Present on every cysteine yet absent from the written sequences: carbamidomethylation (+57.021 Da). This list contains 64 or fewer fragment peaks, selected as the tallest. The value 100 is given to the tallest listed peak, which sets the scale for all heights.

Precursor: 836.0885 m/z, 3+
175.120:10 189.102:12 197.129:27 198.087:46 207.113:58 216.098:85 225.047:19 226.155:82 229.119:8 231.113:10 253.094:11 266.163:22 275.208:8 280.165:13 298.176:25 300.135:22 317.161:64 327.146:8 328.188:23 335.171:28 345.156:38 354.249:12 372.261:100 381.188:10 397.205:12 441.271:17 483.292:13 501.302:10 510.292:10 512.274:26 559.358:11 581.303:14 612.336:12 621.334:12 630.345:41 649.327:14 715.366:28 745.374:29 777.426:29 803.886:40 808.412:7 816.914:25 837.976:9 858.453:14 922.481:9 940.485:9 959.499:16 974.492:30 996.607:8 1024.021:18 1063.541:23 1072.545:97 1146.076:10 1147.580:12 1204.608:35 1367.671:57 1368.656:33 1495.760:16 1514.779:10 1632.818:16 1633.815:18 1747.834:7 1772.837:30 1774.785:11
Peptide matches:
* GASFPVTVDHKYGSTTIDEEPKK	99%
Modified residues: none
Formula: C111H172N28O38
Theoretical neutral mass: 2505.2387 Da
Error: +2.0 ppm
Explained intensity: 66%
Bonds covered: 17 of 22
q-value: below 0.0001
Order taken from the database: G1-S3, T7-V8, S14-T15
Interpreted peaks: y2+ 275.21; y3+ 372.26; y4+ 501.30; y5+ 630.35; y6+ 745.37; y7+ 858.45; y8+ 959.50; y10+ 1147.58; y11+ 1204.61; y12+ 1367.67; y13+ 1495.76; y14+ 1632.82; y14++ 816.91; y15+ 1747.83; y17++ 974.49; y18++ 1024.02; y19++ 1072.55; y20++ 1146.08; b3+ 216.10; y3-H2O+ 354.25; y4-H2O+ 483.29; y5-H2O+ 612.34; y14-NH3++ 808.41; y19-H2O++ 1063.54; b3-H2O+ 198.09; b4-H2O+ 345.16; int(PV) 197.13; int(PK) 226.16; int(ID) 229.12; int(DH) 253.09; int(HK) 266.16; int(PVT-H2O) 280.17; int(PVT) 298.18; int(DHK) 381.19; int(PVTVD) 512.27; int(PVTVDH) 649.33; y14+ 13C 1633.82

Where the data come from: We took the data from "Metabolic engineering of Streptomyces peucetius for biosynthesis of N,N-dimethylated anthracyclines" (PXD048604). Sample species: Streptomyces peucetius subsp. caesius. Proteolytic enzyme: trypsin. Which instrument and fragmentation? Q Exactive HF and HCD.